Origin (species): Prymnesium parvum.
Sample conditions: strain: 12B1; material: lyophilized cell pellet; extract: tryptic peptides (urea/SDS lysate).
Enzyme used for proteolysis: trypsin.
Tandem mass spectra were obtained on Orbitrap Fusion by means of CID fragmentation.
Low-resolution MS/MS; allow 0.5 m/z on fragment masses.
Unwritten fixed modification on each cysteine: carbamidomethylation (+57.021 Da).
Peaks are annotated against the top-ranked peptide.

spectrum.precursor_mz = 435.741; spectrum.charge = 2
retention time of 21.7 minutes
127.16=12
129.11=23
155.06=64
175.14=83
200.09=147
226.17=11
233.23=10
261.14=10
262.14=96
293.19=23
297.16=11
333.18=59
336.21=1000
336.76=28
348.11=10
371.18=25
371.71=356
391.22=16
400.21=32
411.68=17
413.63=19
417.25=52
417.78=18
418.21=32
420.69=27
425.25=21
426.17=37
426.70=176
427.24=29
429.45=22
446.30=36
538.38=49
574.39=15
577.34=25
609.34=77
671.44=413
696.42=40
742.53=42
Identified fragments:
| m/z | ion |
|---|---|
| 175.14 | y1 +R |
| 262.14 | y2 +S |
| 333.18 | y3 +A |
| 446.30 | y4 +L |
| 671.44 | y6 +PQ |
| 336.21 | y6^2+ |
| 742.53 | y7 +A |
| 371.71 | y7^2+ |
| 129.11 | b2 +GA |
| 200.09 | b3 +A |
| 297.16 | b4 +P |
| 425.25 | b5 +Q |
| 538.38 | b6 +L |
| 609.34 | b7 +A |
| 696.42 | b8 +S |
| 426.70 | precursor-18^2+ |
Match: GAAPQLASR (confident, 99%)
Modifications: none
Calculated mass: 869.4719 Da
Share of listed intensity explained: 83%
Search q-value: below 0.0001
Protein: Eukaryotic translation initiation factor 4 gamma 2 (AB1Y20_001368, A0AB34K842)
Residues: 898-906
Organism: Prymnesium parvum
Measured neutral mass: 869.467 Da